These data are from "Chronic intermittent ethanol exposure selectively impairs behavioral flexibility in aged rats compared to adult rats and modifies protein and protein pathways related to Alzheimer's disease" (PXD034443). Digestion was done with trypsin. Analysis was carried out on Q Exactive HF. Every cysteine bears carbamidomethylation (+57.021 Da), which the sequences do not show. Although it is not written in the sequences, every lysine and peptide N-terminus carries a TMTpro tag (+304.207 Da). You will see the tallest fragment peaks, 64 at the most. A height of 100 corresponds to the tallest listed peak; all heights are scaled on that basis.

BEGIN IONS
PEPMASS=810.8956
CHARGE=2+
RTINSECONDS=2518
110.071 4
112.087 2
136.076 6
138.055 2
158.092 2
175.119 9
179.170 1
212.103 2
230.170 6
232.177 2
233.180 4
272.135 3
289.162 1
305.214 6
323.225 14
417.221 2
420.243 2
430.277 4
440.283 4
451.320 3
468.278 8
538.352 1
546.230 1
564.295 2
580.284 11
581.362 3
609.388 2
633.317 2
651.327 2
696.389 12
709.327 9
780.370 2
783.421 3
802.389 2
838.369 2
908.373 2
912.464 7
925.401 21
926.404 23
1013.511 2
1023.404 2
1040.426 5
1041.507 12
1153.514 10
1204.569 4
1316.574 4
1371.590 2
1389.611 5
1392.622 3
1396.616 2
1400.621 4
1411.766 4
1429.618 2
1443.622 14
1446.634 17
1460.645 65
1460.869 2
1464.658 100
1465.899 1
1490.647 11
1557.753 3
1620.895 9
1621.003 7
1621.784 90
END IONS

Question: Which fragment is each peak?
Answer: 112.09: imm. R-NH3 | 136.08: imm. Y | 158.09: y1-NH3 | 175.12: y1 | 272.14: y2-NH3 | 289.16: y2 | 305.21: cleaved tag | 417.22: y3 | 440.28: a1 | 468.28: b1 | 580.28: y4 | 581.36: b2 | 696.39: b3 | 709.33: y5 | 783.42: b4 | 802.39: precursor-NH3++ | 838.37: y6 | 908.37: y7-NH3 | 912.46: b5 | 925.40: y7 | 926.40: y7 iso1 | 1013.51: a6 | 1023.40: y8-NH3 | 1040.43: y8 | 1041.51: b6 | 1153.51: y9 | 1204.57: b7

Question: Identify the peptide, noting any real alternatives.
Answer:
- YLDSEEYQNR (very strong)

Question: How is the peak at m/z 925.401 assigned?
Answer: The peak at m/z 925.401 belongs to y7, i.e. the last 7 residues (SEEYQNR), charge 1+.

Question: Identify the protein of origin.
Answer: Small ribosomal subunit protein mS40 (Mrps18b, F6Q5K7), residues 59 to 68.